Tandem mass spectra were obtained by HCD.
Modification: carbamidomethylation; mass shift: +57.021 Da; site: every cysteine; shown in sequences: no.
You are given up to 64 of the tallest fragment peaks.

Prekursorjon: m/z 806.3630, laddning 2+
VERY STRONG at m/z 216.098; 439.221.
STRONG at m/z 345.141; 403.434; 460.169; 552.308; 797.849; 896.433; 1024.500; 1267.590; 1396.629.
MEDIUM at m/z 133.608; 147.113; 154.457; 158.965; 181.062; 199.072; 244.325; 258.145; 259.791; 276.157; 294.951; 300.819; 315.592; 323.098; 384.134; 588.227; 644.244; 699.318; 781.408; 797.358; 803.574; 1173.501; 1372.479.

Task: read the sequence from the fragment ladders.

With m/z 806.3630 and charge 2+, the precursor has a neutral mass of 1610.711 Da.

The y series is read from the C-terminus and starts from water plus a proton (19.018):
y1 147.113: +128.095 = K
y2 276.157: +129.044 = E
y3 439.221: +163.064 = Y
y4 552.308: +113.087 = L/I
y6 781.408: +229.100 = a gap that fits Q + T (order open)
y7 896.433: +115.025 = D
y8 1024.500: +128.067 = Q
y10 1267.590: +243.090 = a gap that fits D + Q, or E + N, or G + W (order open)
y11 1396.629: +129.039 = E
Remaining mass between the last y ion and MH+: 215.09 = a gap that fits N + T, or Q + S (order open)

b ladder, starting at 1.007 for a proton, read from the N-terminus:
b2 216.098: +215.091 = a gap that fits N + T, or Q + S (order open)
b3 345.141: +129.043 = E
b4 460.169: +115.028 = D
b5 588.227: +128.058 = Q
b? 1173.501: +585.274 = a gap that this step does not resolve
From the last b ion up to MH+ less water: 420.21 = a gap that this step does not resolve

Putting the steps together: (215.091 Da)EDQQD(229.100 Da)LYEK. This is not a full sequence. L = Leu or Ile.

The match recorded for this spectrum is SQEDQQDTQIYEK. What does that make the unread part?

215.091 = SQ (calculated 215.091)
229.100 = TQ (calculated 229.106)
Peptide mass: 1610.706 Da (calculated).

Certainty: high
Annotation:
  439.221 y3+
  216.098 b2+
  1396.629 y11+
  1267.590 y10+
  797.849 precursor-NH3++
  345.141 b3+
  896.433 y7+
  1024.500 y8+
  460.169 b4+
  552.308 y4+
  147.113 y1+
  781.408 y6+
  1173.501 b10+
  276.157 y2+
  797.358 precursor-H2O++
  588.227 b5+
  258.145 y2-H2O+
  199.072 b2-NH3+